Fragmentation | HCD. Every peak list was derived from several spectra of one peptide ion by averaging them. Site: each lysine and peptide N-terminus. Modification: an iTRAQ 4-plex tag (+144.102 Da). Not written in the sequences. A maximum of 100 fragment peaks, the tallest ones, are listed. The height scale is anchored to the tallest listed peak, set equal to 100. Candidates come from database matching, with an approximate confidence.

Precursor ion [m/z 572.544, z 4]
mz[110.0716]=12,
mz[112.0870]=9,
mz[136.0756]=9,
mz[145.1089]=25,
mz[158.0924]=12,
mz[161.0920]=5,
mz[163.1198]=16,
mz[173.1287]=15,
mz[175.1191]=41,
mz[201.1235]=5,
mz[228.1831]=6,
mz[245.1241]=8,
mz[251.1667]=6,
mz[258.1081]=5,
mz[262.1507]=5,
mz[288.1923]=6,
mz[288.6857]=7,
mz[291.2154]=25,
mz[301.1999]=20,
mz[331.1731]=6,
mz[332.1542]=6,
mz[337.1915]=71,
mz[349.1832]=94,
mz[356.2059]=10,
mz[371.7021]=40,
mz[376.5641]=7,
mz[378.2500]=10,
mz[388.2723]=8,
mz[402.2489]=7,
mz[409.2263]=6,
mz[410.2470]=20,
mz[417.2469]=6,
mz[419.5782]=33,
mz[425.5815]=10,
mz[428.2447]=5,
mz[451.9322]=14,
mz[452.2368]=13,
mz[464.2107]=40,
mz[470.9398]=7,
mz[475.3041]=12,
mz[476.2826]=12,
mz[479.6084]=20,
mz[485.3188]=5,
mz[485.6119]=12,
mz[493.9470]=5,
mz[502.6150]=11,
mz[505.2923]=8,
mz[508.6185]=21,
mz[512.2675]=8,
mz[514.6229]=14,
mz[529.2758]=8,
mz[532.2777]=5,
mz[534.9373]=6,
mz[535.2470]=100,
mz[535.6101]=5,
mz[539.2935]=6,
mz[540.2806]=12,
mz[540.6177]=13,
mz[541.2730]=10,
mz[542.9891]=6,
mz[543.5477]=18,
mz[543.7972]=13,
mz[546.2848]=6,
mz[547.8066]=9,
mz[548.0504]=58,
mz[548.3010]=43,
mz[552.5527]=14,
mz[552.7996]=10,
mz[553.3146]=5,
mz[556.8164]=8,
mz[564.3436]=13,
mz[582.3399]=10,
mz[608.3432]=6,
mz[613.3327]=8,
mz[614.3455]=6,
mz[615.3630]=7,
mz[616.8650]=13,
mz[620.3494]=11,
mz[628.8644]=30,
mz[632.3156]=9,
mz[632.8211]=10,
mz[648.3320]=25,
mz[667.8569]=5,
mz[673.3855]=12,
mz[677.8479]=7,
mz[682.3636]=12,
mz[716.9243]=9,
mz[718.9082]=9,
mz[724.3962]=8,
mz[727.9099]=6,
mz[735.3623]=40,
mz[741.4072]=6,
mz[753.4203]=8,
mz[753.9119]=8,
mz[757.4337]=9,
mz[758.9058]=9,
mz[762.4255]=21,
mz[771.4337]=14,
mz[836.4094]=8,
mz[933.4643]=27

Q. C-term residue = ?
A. R, that is, arginine.

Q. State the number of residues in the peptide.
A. Residue count: 18.

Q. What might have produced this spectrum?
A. LSRGDS[+79.9663]LKEPTSIADSSR [almost certain]

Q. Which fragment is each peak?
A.
* 175.1191 = y1
* 262.1507 = y2
* 349.1832 = y3
* 464.2107 = y4
* 535.2470 = y5
* 648.3320 = y6
* 735.3623 = y7
* 836.4094 = y8
* 933.4643 = y9
* 667.8569 = y11(2+)
* 724.3962 = y12(2+)
* 251.1667 = b3(2+)
* 337.1915 = b5(2+)
* 613.3327 = b8(2+)
* 409.2263 = b8(3+)
* 677.8479 = b9(2+)
* 452.2368 = b9(3+)
* 158.0924 = y1-17
* 245.1241 = y2-17
* 331.1731 = y3-18
* 332.1542 = y3-17
* 758.9058 = y13-98(2+)
* 371.7021 = b6-98(2+)
* 428.2447 = b7-98(2+)
* 564.3436 = b8-98(2+)
* 628.8644 = b9-98(2+)
* 727.9099 = b11-98(2+)
* 771.4337 = b12-98(2+)
* 548.0504 = parent-98(4+)
* 173.1287 = int(SI-28)
* 201.1235 = int(SI)
* 402.2489 = int(KE)
* 112.0870 = imm R-17
* 145.1089 = intact tag
* 548.3010 = parent-98(4+)+i